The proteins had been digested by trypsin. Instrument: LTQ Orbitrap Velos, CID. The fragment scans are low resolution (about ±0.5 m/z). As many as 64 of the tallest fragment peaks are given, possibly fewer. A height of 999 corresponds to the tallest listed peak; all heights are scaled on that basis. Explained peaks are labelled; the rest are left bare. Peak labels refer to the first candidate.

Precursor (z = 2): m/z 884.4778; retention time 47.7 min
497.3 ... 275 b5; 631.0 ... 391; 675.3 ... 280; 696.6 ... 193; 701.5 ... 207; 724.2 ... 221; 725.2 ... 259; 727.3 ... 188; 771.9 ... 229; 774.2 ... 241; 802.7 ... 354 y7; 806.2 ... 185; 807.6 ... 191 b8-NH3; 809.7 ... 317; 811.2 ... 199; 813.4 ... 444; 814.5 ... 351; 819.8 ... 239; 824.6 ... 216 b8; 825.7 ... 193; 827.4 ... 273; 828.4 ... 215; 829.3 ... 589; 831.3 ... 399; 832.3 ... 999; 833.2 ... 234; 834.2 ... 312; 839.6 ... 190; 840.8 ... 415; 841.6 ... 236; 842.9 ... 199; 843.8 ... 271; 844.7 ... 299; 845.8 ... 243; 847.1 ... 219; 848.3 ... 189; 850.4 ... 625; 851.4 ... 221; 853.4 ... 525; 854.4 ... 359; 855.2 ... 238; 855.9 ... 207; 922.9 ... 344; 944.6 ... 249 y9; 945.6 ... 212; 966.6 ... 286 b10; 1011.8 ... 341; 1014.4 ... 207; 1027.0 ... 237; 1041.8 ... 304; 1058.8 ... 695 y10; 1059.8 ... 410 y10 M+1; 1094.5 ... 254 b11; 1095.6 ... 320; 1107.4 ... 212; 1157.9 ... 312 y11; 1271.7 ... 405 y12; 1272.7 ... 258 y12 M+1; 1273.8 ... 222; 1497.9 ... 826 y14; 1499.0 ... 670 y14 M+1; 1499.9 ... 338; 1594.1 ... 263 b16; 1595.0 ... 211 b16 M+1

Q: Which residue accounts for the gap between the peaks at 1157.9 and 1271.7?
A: Subtraction gives 113.8, which matches the residue mass of asparagine (N) (114.0).

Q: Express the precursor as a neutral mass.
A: 1766.941 Da, obtained as 2 × (m/z − 1.00728).

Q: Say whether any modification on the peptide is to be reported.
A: No, none to report.

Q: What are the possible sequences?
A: GGRPENVNAAQTTLLAR
Estimated probability: 99%

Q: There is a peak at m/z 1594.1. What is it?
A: The m/z 1594.1 peak is b16, meaning the first 16 residues (GGRPENVNAAQTTLLA), charge 1+.

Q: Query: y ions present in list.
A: y7, y9, y10, y11, y12 and y14.